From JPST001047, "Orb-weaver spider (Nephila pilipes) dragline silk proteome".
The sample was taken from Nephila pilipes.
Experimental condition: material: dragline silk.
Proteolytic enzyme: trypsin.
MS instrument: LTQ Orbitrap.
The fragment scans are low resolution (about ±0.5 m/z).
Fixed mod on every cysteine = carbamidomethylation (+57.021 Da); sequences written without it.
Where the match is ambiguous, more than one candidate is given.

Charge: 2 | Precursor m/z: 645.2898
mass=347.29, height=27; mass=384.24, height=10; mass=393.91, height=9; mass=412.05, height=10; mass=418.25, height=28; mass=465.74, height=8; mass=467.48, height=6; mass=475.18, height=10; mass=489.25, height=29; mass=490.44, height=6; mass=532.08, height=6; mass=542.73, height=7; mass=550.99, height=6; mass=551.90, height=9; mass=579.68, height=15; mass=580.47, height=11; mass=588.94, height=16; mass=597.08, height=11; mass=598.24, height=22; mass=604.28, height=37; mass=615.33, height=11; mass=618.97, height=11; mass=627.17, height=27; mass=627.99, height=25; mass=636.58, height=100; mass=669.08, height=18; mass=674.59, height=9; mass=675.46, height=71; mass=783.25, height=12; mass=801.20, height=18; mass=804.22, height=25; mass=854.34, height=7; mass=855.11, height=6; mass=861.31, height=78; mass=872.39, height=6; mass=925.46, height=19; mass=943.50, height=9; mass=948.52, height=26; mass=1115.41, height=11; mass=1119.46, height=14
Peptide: LGGNSGEADAAGDR (secure, 99%)
Modifications: none
Molecular formula: C49H80N18O23
Calculated mass: 1288.5644 Da
Error: +0.5 ppm
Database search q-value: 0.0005
Protein match: Major ampullate spidroin 1D variant 1 (MaSp1D1, A0A8X6QZ34)
Cleavage: one end was not made by the enzyme
Order taken from the database: G12-D13
Fragment assignments: {"347.29": "y3+", "412.05": "b5-NH3+", "418.25": "y4+", "489.25": "y5+", "490.44": "y5+ M+1", "532.08": "y11++", "588.94": "y13++", "598.24": "b7-NH3+", "604.28": "y6+", "615.33": "b7+", "636.58": "p-H2O++", "675.46": "y7+", "783.25": "b9-H2O+", "801.20": "b9+", "804.22": "y8+", "854.34": "b10-H2O+", "861.31": "y9+", "872.39": "b10+", "925.46": "b11-H2O+", "943.50": "b11+", "948.52": "y10+", "1115.41": "b13+", "1119.46": "y12+"}